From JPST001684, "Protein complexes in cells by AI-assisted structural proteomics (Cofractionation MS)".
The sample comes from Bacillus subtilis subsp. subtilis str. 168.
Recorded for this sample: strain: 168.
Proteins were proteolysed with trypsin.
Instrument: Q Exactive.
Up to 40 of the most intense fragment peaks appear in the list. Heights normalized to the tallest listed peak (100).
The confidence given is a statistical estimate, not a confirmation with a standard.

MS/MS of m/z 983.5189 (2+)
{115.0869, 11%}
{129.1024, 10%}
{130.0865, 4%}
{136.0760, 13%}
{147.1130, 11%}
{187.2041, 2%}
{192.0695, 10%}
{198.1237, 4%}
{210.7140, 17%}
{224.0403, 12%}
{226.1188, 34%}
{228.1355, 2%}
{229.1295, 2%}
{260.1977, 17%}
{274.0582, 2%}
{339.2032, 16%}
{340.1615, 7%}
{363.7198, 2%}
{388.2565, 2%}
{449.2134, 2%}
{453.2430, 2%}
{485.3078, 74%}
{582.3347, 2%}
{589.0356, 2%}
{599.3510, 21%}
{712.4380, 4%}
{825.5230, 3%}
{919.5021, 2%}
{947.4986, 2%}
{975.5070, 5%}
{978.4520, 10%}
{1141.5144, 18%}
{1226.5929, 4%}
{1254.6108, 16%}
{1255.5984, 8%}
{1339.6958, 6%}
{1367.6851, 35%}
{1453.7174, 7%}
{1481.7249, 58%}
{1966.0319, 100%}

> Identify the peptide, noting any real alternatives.
EYREETGIYIINPQLK
Match confidence: very high

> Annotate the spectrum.
- 147.1130: y1+
- 260.1977: y2+
- 388.2565: y3+
- 485.3078: y4+
- 599.3510: y5+
- 712.4380: y6+
- 825.5230: y7+
- 449.2134: b3+
- 978.4520: b8+
- 1141.5144: b9+
- 1254.6108: b10+
- 1367.6851: b11+
- 1481.7249: b12+
- 129.1024: y1-H2O+
- 130.0865: y1-NH3+
- 1339.6958: a11+
- 1966.0319: p+
- 198.1237: int. PQ-CO
- 226.1188: int. PQ
- 228.1355: int. IN
- 339.2032: int. PQL
- 340.1615: int. NPQ
- 453.2430: int. INPQ
- 136.0760: imm Y

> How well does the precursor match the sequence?
+1.3 ppm, based on a calculated m/z of 983.5176.

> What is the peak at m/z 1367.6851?
The signal at m/z 1367.6851 is annotated b11+: the first 11 residues (EYREETGIYII), charge 1+.

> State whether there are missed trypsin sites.
Count: 1. Location: after R3.

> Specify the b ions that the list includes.
b3, b8, b9, b10, b11 and b12.